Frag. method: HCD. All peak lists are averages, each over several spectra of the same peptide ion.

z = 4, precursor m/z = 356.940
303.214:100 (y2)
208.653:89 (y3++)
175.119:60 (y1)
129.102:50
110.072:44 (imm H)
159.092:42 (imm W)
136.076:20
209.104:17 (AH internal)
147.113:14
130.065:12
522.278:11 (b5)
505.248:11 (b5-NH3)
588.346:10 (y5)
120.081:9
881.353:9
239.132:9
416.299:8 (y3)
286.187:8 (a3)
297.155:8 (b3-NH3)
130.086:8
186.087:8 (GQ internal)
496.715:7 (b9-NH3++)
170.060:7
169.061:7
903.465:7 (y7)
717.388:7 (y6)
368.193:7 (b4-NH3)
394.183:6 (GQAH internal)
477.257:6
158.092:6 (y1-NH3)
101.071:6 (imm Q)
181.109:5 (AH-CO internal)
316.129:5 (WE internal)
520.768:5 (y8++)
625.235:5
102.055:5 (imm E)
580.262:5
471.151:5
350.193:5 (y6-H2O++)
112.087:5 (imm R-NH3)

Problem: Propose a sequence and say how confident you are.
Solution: KGQAHWEGDIKR (prob. 99%)

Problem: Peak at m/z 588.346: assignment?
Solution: The peak at m/z 588.346 belongs to y5, i.e. the last 5 residues (GDIKR), charge 1+.

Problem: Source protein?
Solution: Peroxiredoxin OsmC (osmC, P0C0L2), residues 6 to 17.

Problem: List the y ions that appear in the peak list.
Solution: y1, y2, y3, y5, y6, y7 and y8.

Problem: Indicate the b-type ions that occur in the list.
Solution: b5.